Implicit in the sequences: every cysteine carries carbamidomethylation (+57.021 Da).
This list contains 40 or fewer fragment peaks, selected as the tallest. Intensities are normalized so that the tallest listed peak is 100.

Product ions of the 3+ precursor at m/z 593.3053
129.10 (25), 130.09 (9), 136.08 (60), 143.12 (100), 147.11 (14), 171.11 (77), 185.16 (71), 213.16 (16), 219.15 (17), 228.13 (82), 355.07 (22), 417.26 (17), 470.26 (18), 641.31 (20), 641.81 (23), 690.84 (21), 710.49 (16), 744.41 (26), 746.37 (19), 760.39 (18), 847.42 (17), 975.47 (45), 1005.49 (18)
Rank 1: AVVQVFEGTSDIDNRK (very high)
Chemical formula: C76H124N22O27
Monoisotopic mass: 1776.9006 Da
Error: -3.7 ppm
Measured neutral mass: 1776.894 Da
Residues whose order the peaks leave open: A1-V2, V3-Q4, F6-E7, G8-T9, D11-D13, N14-R15
Fragment ions:
y1-H2O+ 129.10
y1-NH3+ 130.09
a2+ 143.12
y1+ 147.11
b2+ 171.11
int(VQ) 228.13
y3+ 417.26
y11++ 641.31
y11++ 13C 641.81
y12++ 690.84
y13-NH3++ 746.37
y6+ 760.39
y7+ 847.42
y9+ 1005.49

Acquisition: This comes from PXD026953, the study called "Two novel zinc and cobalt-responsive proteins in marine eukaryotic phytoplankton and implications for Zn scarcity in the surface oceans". Sample conditions: organism: Thalassiosira pseudonana; strain: CCMP1335; material: whole cells; treatment: zinc added (no cobalt); time: log phase; medium: EDTA-buffered trace metal seawater medium. Enzyme used for proteolysis: trypsin. MS used: Q Exactive.